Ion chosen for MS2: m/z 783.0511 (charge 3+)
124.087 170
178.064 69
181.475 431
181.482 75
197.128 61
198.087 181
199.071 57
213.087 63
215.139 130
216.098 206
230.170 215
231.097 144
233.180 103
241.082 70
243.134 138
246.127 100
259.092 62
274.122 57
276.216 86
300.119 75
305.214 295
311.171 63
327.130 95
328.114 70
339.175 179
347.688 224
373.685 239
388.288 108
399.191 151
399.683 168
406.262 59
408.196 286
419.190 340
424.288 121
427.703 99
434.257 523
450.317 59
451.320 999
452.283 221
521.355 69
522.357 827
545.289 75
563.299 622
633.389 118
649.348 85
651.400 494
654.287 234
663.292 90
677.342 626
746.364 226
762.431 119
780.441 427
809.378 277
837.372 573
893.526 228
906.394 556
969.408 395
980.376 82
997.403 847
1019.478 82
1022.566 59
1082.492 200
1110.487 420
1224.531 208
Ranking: {"[TMTpro]-EENC[Carbamidomethyl]C[Carbamidomethyl]LNTELEEAK[TMTpro]": 0.99}
Modifications: a TMTpro tag on the N-terminus, carbamidomethylation on C4, carbamidomethylation on C5 and a TMTpro tag on K14 | Backbone bonds with an ion: 13 of 13 | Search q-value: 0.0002 | Source protein: Calcium-binding and coiled-coil domain-containing protein 1 (Calcoco1, Q8CGU1) | Species: Mus musculus | Precursor neutral mass: 2346.131 Da
Matched peaks:
internal NT-H2O 198.087
internal TE-H2O 213.087
internal EL-CO 215.139
internal NT 216.098
internal TE 231.097
internal EE-H2O 241.082
internal EL 243.134
internal C[Carbamidomethyl]L-CO 246.127
internal EE 259.092
internal C[Carbamidomethyl]L 274.122
whole tag 305.214
a1 406.262
b1 434.257
y1 451.320
y2 522.357
b2-H2O 545.289
b2 563.299
y3-H2O 633.389
a3 649.348
y3 651.400
b3 677.342
y4-H2O 762.431
y4 780.441
a4 809.378
b4 837.372
y5 893.526
a5 969.408
b5-NH3 980.376
b5 997.403
y6 1022.566
a6 1082.492
b6 1110.487
b7 1224.531

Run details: Organisms in this study: Homo sapiens and Mus musculus. Sample conditions: run type: fraction series; material: hippocampus; tmt channels: wild type and Crbn knockout mice (4 each); fraction: 4. Digestion protease: trypsin. Fragmentation: HCD; instrument: Orbitrap Eclipse.